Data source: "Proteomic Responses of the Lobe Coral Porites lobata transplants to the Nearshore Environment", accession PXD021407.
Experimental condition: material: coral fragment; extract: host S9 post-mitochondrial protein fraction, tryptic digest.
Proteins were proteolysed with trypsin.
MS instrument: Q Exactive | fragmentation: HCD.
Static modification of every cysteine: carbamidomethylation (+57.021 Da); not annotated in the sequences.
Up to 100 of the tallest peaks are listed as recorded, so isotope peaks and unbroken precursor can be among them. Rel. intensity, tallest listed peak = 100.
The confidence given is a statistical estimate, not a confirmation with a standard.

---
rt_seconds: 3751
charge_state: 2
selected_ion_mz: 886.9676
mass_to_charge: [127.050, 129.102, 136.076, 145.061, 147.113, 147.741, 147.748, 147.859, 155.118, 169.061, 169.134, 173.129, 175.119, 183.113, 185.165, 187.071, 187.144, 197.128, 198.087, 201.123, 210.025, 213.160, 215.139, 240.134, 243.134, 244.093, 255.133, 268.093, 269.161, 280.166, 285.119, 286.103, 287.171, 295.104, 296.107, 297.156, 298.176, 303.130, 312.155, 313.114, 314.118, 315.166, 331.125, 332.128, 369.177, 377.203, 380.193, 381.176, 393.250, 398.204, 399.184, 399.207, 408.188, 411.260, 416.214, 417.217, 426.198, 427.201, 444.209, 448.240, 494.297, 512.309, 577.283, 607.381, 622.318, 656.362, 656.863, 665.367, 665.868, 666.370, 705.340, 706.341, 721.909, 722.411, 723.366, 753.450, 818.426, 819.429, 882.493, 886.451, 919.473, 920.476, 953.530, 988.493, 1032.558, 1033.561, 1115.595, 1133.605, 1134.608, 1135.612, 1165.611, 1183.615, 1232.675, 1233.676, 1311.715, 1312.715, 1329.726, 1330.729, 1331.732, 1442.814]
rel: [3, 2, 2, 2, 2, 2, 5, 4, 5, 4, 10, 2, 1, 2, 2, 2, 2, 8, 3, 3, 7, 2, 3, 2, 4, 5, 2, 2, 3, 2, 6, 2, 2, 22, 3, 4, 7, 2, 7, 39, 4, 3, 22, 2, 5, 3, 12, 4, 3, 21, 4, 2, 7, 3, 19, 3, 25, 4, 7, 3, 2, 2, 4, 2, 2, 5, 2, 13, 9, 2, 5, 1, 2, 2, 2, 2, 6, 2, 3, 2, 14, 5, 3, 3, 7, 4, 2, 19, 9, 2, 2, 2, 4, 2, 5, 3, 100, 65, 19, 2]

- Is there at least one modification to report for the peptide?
  No.

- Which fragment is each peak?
  147.11 y1
377.20 y3
448.24 y4
577.28 y5
705.34 y6
818.43 y7
919.47 y8
1032.56 y9
1133.61 y10
1232.68 y11
1329.73 y12
665.37 y12(2+)
1442.81 y13
721.91 y13(2+)
187.07 b2
244.09 b3
331.13 b4
444.21 b5
129.10 y1-H2O
1115.60 y10-H2O
1311.72 y12-H2O
656.36 y12-H2O(2+)
169.06 b2-H2O
313.11 b4-H2O
426.20 b5-H2O
622.32 b7-H2O
723.37 b8-H2O
303.13 a4
416.21 a5
127.05 int(GS-H2O)
145.06 int(GS)
169.13 int(PV-CO)
173.13 int(SI-CO)
183.11 int(SI-H2O)
187.14 int(TL-CO)
197.13 int(PV)
201.12 int(SI)
215.14 int(TL)
280.17 int(SIP-H2O)
298.18 int(SIP)
315.17 int(GGSI)
411.26 int(IPVT)
512.31 int(PVTLT)
314.12 b4-H2O M+1
332.13 b4 M+1
417.22 a5 M+1
427.20 b5-H2O M+1
656.86 y12-H2O(2+) M+1
665.87 y12(2+) M+1
666.37 y12(2+) M+2
706.34 y6 M+1
722.41 y13(2+) M+1
819.43 y7 M+1
920.48 y8 M+1
1033.56 y9 M+1
1134.61 y10 M+1
1135.61 y10 M+2
1233.68 y11 M+1
1312.72 y12-H2O M+1
1330.73 y12 M+1
1331.73 y12 M+2

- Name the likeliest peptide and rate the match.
  EGGSIPVTLTLQEATEK
Est. probability: 99%

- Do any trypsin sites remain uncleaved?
  Zero.

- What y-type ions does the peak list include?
  y1, y3, y4, y5, y6, y7, y8, y9, y10, y11, y12 and y13.

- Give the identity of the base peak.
  m/z 1329.726 corresponds to y12, i.e. the last 12 residues (PVTLTLQEATEK), charge 1+.

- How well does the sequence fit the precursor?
  We calculate m/z 886.9675, so the error is +0.2 ppm.